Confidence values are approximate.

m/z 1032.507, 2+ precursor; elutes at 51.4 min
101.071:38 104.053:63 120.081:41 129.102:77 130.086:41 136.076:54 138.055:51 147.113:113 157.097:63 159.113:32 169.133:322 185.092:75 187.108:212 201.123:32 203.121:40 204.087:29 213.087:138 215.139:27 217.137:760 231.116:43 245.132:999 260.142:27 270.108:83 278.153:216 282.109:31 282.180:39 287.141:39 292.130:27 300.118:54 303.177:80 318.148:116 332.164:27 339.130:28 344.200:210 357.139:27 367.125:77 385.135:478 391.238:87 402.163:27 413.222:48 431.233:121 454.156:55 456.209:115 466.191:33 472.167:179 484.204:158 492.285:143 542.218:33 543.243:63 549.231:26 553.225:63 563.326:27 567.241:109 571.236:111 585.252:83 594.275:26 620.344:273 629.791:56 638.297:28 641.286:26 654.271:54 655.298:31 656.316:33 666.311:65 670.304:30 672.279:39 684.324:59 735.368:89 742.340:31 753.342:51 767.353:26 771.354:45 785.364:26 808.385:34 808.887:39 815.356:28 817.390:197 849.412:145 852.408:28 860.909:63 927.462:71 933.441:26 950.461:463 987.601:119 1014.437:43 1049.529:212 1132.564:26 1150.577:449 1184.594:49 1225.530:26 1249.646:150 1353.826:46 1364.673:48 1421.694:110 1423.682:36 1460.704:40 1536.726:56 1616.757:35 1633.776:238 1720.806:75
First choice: IMVSPDGDVTVTNDGATIMK, probability 0.99
Modifications: none
Calculated mass: 2062.9915 Da
Explained intensity: 73%
Backbone bonds with an ion: 18 of 19
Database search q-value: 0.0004
Precursor neutral mass: 2062.999 Da
Residues whose order the peaks leave open: I1-M2
Peak identities: 104.053 imm(M), 129.102 y1-H2O+, 130.086 y1-NH3+, 147.113 y1+, 157.097 internal-SP-CO, 159.113 internal-VS-CO, 185.092 internal-SP, 187.108 internal-VS, 201.123 internal-VT, 203.121 internal-MV-CO, 213.087 internal-PD, 215.139 internal-TI, 217.137 a2+, 231.116 internal-MV, 245.132 b2+, 260.142 y2-H2O+, 270.108 internal-PDG, 278.153 y2+, 282.109 internal-SPD-H2O, 300.118 internal-SPD, 318.148 internal-MVS, 344.200 b3+, 357.139 internal-SPDG, 385.135 internal-PDGD, 391.238 y3+, 413.222 b4-H2O+, 431.233 b4+, 484.204 internal-PDGDV, 492.285 y4+, 563.326 y5+, 585.252 internal-PDGDVT, 620.344 y6+, 735.368 y7+, 808.385 y16-H2O++, 808.887 y16-H2O++ 13C, 815.356 b8+, 817.390 y16++, 849.412 y8+, 860.909 y17++, 933.441 y9-NH3+, 950.461 y9+, 1049.529 y10+, 1132.564 y11-H2O+, 1150.577 y11+, 1249.646 y12+, 1364.673 y13+, 1421.694 y14+, 1536.726 y15+, 1616.757 y16-NH3+, 1633.776 y16+, 1720.806 y17+

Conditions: Origin (species): Drosophila melanogaster. Experimental condition: strain: w1118; material: ovary; genotype: wild type (control); time: 3-5 days old; treatment: Nxf3 immunoprecipitation; extract: anti-Nxf3 immunoprecipitate, on-bead trypsin digest. Proteins were cut into peptides with trypsin. The mass spectrometer used was Q Exactive HF, with HCD as the fragmentation method.